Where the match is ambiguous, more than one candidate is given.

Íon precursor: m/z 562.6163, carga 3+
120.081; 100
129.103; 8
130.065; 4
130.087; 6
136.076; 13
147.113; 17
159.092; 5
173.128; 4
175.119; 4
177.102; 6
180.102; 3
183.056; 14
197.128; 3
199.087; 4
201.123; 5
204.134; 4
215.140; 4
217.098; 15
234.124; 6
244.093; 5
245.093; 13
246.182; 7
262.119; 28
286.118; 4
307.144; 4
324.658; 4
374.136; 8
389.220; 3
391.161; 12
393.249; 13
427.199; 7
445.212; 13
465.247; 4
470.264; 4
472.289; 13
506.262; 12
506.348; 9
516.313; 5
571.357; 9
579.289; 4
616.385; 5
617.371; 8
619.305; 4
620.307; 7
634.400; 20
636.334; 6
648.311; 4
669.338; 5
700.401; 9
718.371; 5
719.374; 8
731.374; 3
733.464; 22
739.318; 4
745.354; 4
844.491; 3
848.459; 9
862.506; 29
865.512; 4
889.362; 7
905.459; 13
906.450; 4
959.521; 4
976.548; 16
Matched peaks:
- 147.113: y1 +K
- 307.144: y2 +C[+57.0215]
- 848.459: y7
- 465.247: b4
- 579.289: b5 +N
- 739.318: b6 +C[+57.0215]
- 129.103: y1-H2O
- 130.087: y1-NH3
Peptide: HDLVNC[+57.0215]VTLDVIC[+57.0215]K
Confidence in the match: moderate

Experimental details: Species sampled: Danio rerio. Sample details: material: gastrointestinal tract. Cleavage enzyme: trypsin. Precursors were fragmented using HCD; instrument: Q Exactive HF.